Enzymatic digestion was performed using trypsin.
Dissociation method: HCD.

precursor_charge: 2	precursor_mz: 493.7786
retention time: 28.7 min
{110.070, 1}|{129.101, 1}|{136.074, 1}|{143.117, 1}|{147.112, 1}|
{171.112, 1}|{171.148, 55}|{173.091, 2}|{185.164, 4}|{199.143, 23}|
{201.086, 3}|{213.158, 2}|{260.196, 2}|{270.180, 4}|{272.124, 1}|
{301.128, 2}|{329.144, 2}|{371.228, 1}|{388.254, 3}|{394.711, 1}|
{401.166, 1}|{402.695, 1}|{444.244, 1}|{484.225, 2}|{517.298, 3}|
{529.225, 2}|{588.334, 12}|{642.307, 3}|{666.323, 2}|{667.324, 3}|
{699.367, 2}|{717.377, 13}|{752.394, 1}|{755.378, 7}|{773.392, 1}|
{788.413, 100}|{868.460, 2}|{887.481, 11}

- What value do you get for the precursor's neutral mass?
  The calculation (m/z − 1.00728) × 2 returns 985.543 Da.

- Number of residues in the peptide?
  Residues: 9.

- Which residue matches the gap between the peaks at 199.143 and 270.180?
  A difference of 71.037 is observed; it matches alanine (A), residue mass 71.037.

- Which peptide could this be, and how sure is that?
  VVAEAEQLK, 0.99

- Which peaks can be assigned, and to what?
  y1-H2O 129.101
internal VA-CO 143.117
y1 147.112
internal VA 171.112
a2 171.148
internal AE-CO 173.091
b2 199.143
internal AE 201.086
y2 260.196
b3 270.180
internal AEA 272.124
internal AEQ 329.144
y3-NH3 371.228
y3 388.254
y7^2 394.711
internal AEAE 401.166
y8^2 444.244
y4 517.298
y5 588.334
y6-H2O 699.367
y6 717.377
y7 788.413
y8 887.481

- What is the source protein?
  FGENESH: predicted gene_2.1 protein (FGENESH: predicted gene_2.1, A0A0K3CCS8, Rhodotorula toruloides), residues 881 to 889 (other genes whose proteins hold it: 1).

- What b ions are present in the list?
  b2 and b3.

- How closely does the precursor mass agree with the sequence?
  The error is -1.8 ppm relative to the theoretical m/z of 493.7795.